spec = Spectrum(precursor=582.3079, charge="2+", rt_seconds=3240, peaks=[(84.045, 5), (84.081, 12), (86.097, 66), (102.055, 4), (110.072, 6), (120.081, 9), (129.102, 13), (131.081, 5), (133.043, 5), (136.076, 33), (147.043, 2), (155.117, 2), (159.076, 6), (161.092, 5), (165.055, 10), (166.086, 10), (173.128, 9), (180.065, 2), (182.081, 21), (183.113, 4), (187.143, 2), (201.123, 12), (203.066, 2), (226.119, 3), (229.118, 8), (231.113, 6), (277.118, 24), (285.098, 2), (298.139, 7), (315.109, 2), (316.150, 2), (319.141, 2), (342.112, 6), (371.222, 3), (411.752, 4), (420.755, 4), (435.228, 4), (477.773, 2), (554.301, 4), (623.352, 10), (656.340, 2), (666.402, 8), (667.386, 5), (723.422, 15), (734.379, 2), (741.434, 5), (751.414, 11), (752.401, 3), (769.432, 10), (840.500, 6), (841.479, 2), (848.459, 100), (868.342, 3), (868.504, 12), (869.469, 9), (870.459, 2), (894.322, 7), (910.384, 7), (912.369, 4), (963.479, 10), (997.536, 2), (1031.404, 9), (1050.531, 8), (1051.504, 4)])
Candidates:
1) LSDPQTRAIY (0.99)
Modifications: none; Molecular formula: C51H82N14O17; Calculated mass: 1162.5982 Da; Cleavages seen: 7 of 9; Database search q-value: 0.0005
Peak labels:
- y1, 182.081
- y5, 623.352
- y6, 751.414
- y7, 848.459
- y8, 963.479
- y9, 1050.531
- b2, 201.123
- b3, 316.150
- b8++, 435.228
- y6-NH3, 734.379
- b2-H2O, 183.113
- b3-H2O, 298.139
- a2, 173.128
- SD internal, 203.066
- PQ internal, 226.119
- PQTRA internal, 554.301
- PQTRAI internal, 667.386
- Imm-Q-NH3, 84.045
- Imm-L/I, 86.097
- Imm-Y, 136.076

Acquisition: Sample origin: Homo sapiens. Conditions of this sample: extract: MHC class I immunoprecipitated peptides. Enzyme: none (no digestion step). MS used: orbitrap.